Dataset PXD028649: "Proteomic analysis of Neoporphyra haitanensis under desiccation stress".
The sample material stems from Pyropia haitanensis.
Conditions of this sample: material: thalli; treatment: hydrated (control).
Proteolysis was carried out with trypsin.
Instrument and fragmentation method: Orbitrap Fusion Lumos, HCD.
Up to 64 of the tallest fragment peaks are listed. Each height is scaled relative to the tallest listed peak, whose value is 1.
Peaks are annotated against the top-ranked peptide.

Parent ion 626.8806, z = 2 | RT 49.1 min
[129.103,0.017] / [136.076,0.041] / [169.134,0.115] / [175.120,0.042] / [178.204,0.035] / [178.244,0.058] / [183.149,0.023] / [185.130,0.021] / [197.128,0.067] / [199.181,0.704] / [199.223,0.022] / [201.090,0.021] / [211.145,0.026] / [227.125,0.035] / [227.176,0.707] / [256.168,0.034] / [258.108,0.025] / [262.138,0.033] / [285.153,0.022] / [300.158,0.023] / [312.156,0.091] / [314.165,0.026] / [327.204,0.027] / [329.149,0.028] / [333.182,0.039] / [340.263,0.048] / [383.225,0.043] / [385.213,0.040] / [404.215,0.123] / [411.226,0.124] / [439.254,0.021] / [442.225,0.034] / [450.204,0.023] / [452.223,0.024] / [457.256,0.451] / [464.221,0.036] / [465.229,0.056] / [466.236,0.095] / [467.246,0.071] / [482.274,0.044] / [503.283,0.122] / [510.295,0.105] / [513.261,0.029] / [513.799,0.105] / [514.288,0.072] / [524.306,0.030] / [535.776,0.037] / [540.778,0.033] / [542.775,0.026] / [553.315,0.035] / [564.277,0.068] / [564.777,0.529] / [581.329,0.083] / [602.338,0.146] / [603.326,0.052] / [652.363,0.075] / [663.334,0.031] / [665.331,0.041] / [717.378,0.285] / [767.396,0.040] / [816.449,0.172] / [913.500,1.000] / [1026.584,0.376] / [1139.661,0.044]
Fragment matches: 129.10 = y1-H2O, 169.13 = int(PV-CO), 183.15 = int(LP-CO), 197.13 = int(PV), 199.18 = a2, 211.15 = int(LP), 227.18 = b2, 258.11 = int(AAD), 262.14 = y2, 312.16 = int(PVD), 333.18 = y3, 340.26 = b3, 404.22 = y4, 411.23 = int(PVDV), 457.26 = y9(2+), 503.28 = y5, 510.30 = int(PVDVV), 513.80 = y10(2+), 581.33 = int(PVDVVA), 717.38 = y7, 816.45 = y8, 913.50 = y9, 1026.58 = y10, 1139.66 = y11
Suggested sequence: IILPVDVVAADK
Confidence: almost certain
Could also be: none
Chemical formula: C58H101N13O17
Calculated monoisotopic mass: 1251.7438 Da
Precursor error: +2.2 ppm
Explained intensity: 69%
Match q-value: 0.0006